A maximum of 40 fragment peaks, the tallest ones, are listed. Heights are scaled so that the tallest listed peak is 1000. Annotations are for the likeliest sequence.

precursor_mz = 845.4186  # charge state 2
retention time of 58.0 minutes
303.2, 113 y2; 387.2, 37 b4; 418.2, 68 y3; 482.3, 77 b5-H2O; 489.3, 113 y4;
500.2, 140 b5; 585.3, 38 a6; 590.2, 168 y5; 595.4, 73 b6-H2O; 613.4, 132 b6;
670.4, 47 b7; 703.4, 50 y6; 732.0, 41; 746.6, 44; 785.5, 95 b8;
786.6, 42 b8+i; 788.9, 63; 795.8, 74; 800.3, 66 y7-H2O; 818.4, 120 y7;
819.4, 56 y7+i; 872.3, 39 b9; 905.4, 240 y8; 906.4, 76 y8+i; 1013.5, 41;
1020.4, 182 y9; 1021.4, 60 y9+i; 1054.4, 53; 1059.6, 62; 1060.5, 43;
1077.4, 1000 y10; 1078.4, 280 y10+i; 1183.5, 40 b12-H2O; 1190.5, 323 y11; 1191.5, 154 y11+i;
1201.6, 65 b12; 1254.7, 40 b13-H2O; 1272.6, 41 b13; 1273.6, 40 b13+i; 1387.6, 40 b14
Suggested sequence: ALDSLLGDSS(+27.99)LTADQR - 0.85
PTMs: formylation on S10
Molecular formula: C69H116N20O29
Matched intensity: 91%
Bond coverage: 11 of 15
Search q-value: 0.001
Measured neutral mass: 1688.823 Da
Order taken from the database: A1-S4, Q15-R16

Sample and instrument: The sample comes from Trypanosoma cruzi Dm28c. Sample conditions: strain: Dm28c; treatment: pull-down bait TcSub2. The digestion used trypsin. Instrument of acquisition: LTQ Orbitrap XL ETD. Fragment tolerance: 0.5 m/z.